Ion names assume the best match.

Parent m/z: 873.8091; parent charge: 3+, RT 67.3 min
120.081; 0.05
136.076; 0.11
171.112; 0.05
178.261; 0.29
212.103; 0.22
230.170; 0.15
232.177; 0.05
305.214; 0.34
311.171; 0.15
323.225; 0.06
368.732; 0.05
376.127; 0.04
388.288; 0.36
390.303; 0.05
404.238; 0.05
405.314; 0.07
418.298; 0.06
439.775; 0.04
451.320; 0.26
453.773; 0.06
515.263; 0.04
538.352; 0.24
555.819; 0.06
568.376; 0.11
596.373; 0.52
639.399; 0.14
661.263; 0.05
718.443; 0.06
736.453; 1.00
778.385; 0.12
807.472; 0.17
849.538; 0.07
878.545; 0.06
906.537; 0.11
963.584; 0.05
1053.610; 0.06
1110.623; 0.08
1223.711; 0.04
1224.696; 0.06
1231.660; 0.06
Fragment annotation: 451.32 y1 +K[TMTpro], 538.35 y2 +S, 639.40 y3 +T, 736.45 y4 +P, 368.73 y4²⁺, 849.54 y5 +L, 963.58 y6 +N, 596.37 b2 +K[TMTpro]Y, 807.47 b4 +PN, 404.24 b4²⁺, 906.54 b5 +V, 453.77 b5²⁺, 1053.61 b6 +F, 1110.62 b7 +G, 555.82 b7²⁺, 1223.71 b8 +I, 718.44 y4-H2O, 405.31 a1, 568.38 a2, 878.55 a5, 171.11 int GI, 212.10 int PN, 311.17 int PNV, 376.13 int C[Carbamidomethyl]TN, 515.26 int PNVFG, 120.08 imm F, 136.08 imm Y, 305.21 tag ion
Rank 1: K[TMTpro]YPNVFGIGDC[Carbamidomethyl]TNLPTSK[TMTpro] (very strong)
PTMs: a TMTpro tag on K1, carbamidomethylation on C11 and a TMTpro tag on K18
Elemental formula: C105[13C]14H189N25[15N]4O34S
Backbone bonds with an ion: 12 of 17
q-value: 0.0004
From protein: Sulfide:quinone oxidoreductase, mitochondrial (Sqor, Q9R112)
Protein positions: 327-344
Species: Mus musculus

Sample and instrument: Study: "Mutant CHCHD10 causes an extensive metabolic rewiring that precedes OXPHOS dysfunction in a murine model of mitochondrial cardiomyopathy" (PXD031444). Sample: Mus musculus. The sample: material: heart. Proteins were proteolysed with trypsin. Mass spectrometer: Orbitrap Fusion Lumos. Fragmentation method: HCD.